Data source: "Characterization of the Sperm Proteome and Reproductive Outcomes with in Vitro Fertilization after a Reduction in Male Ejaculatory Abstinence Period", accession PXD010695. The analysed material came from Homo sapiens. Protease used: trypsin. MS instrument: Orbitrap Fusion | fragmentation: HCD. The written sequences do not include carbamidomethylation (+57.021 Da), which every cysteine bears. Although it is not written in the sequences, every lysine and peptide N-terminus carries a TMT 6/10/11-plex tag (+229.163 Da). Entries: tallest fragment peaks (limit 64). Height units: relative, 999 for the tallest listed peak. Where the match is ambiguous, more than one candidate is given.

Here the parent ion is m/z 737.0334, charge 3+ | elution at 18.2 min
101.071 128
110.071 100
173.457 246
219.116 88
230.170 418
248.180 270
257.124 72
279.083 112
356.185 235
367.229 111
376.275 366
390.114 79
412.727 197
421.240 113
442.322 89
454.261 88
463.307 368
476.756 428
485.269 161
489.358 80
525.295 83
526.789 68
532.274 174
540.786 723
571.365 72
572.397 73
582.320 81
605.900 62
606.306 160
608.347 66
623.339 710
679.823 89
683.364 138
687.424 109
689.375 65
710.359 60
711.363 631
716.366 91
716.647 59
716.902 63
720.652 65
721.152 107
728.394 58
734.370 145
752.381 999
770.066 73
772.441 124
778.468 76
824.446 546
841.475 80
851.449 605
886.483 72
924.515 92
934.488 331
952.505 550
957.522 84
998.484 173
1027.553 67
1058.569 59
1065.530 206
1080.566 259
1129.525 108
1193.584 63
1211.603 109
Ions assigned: 376.275 [y1] | 463.307 [y2] | 623.339 [y3] | 752.381 [y4] | 851.449 [y5] | 998.484 [y6] | 1129.525 [y7] | 367.229 [b1] | 454.261 [b2] | 525.295 [b3] | 582.320 [b4] | 711.363 [b5] | 356.185 [b5^2+] | 824.446 [b6] | 412.727 [b6^2+] | 952.505 [b7] | 476.756 [b7^2+] | 1080.566 [b8] | 540.786 [b8^2+] | 1211.603 [b9] | 606.306 [b9^2+] | 679.823 [b10^2+] | 734.370 [y4-H2O] | 1065.530 [y7-CH4SO] | 934.488 [b7-H2O] | 532.274 [b8-NH3^2+] | 1193.584 [b9-H2O] | 683.364 [a5] | 924.515 [a7] | 257.124 [int. QQ] | 279.083 [int. MM(ox)] | 101.071 [immonium Q] | 110.071 [immonium H] | 230.170 [cleaved tag]
Putative peptide: HSAGELQQMM(ox)VECSK, 99%
Calculated mass: 2208.0743 Da
Intensity explained: 78%
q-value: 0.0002
From protein: Carnitine O-palmitoyltransferase 2, mitochondrial (CPT2, P23786)
Residues whose order the peaks leave open: none